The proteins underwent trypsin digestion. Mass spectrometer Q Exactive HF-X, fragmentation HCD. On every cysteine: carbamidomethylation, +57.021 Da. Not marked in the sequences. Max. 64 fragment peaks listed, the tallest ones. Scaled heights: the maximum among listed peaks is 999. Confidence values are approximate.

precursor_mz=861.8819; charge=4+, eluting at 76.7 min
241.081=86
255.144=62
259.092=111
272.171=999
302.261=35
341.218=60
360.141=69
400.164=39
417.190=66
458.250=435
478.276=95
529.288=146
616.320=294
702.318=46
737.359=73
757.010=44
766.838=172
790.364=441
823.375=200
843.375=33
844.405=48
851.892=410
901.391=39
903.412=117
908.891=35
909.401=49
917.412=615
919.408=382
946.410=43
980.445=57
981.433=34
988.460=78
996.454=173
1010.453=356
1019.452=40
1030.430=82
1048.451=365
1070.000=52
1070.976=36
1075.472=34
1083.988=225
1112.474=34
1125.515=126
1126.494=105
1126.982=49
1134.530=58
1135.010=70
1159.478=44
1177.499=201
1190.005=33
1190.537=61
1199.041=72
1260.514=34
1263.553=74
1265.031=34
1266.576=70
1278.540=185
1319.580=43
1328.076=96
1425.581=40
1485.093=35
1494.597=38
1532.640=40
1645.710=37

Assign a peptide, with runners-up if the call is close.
{"NLIHGSDGGESAQHEIGMWFTEEE[Methyl]CSAWPR": "99%"}

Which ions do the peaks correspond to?
ion	m/z
y2 +PR	272.17
y3 +W	458.25
y4 +A	529.29
y5 +S	616.32
y7 +E[Methyl]C	919.41
y8 +E	1048.45
y9 +E	1177.50
y10 +T	1278.54
b3 +NLI	341.22
b4 +H	478.28
b7 +GSD	737.36
b10 +GGE	980.45
b13 +SAQ	1266.58
b14^2 +H	702.32
b15^2 +E	766.84
b16^2 +I	823.38
b17^2 +G	851.89
b18^2 +M	917.41
b19^2 +W	1010.45
b20^2 +F	1083.99
b22^2 +TE	1199.04
b23^2 +E	1263.55
y2-NH3	255.14
y7-H2O	901.39
y9-H2O	1159.48
b17-NH3^2	843.38
b18-NH3^2	908.89
b20-NH3^2	1075.47
int. EE-H2O	241.08
int. EE	259.09
int. TEE	360.14

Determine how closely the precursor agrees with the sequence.
Since the calculated m/z is 861.8807, the error works out to +1.4 ppm.

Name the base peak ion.
At m/z 272.171 the ion is y2, which denotes the last 2 residues (PR), charge 1+.

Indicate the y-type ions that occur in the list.
y2, y3, y4, y5, y7, y8, y9 and y10.

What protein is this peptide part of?
nucleoside-diphosphate kinase (Esi_0101_0041, D7FGR6), residues 198 to 227.